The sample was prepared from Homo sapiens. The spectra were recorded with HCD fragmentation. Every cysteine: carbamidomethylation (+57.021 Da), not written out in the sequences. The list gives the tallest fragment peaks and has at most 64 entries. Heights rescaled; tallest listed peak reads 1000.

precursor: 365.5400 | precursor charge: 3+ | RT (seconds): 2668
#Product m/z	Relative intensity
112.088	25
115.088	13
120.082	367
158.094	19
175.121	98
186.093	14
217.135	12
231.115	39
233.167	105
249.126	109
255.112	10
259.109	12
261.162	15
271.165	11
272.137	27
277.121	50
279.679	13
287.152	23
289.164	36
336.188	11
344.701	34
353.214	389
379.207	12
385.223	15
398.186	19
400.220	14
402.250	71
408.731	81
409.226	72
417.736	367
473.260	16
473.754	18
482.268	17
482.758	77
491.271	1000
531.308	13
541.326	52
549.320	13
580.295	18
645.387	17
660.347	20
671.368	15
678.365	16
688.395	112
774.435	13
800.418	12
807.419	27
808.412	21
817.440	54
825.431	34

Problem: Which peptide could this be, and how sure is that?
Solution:
1. LFERFLNR [0.90]

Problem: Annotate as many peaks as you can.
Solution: 175.121 [y1], 289.164 [y2], 402.250 [y3], 549.320 [y4], 353.214 [y5²⁺], 417.736 [y6²⁺], 491.271 [y7²⁺], 261.162 [b2], 158.094 [y1-NH3], 272.137 [y2-NH3], 385.223 [y3-NH3], 531.308 [y4-H2O], 688.395 [y5-NH3], 344.701 [y5-NH3²⁺], 817.440 [y6-NH3], 408.731 [y6-H2O²⁺], 409.226 [y6-NH3²⁺], 482.268 [y7-H2O²⁺], 482.758 [y7-NH3²⁺], 233.167 [a2], 249.126 [internal FE-CO], 259.109 [internal FE-H2O], 277.121 [internal FE], 580.295 [internal FERF], 112.088 [Imm-R-NH3], 120.082 [Imm-F]

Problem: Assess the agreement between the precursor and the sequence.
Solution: The theoretical m/z is 365.5417, which gives an error of -4.6 ppm.

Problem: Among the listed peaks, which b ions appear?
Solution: b2.